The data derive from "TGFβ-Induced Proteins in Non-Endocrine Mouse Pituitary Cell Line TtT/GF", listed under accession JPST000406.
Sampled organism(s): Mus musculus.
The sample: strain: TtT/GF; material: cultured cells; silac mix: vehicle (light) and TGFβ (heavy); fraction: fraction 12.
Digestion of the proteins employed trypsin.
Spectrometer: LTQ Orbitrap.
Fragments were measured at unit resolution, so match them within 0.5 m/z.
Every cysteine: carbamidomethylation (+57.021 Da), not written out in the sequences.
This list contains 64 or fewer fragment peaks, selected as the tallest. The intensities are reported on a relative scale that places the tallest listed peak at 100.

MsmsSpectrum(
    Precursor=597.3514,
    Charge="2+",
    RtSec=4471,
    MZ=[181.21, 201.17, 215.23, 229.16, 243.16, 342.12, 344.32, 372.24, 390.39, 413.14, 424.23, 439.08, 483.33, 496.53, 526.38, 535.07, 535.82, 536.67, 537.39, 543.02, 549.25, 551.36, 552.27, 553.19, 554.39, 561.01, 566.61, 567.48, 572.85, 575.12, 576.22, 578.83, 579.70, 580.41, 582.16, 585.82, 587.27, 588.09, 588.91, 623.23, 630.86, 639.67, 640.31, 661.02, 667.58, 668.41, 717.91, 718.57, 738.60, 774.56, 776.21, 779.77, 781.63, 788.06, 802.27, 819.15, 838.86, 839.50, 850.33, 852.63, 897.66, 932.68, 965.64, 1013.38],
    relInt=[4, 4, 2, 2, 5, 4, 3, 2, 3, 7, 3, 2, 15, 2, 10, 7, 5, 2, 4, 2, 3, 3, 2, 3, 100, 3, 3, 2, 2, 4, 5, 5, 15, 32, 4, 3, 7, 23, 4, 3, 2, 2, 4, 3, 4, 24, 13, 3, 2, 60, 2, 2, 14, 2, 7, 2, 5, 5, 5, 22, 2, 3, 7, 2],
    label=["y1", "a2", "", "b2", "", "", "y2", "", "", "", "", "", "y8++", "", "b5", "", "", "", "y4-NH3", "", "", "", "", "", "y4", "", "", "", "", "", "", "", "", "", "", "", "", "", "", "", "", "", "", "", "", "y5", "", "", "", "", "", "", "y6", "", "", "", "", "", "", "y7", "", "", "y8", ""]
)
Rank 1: DIIALNPLYR[Label:13C(6)]
Probability: 99%
Not ruled out: n/a
Mods: a heavy SILAC label on R10
Elemental formula: C49[13C]6H90N14O15
Cleavages seen: 7 of 9
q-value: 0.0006
Protein: Lon protease homolog, mitochondrial (Lonp1, Q8CGK3)
Position in protein: 291-300
Measured neutral mass: 1192.688 Da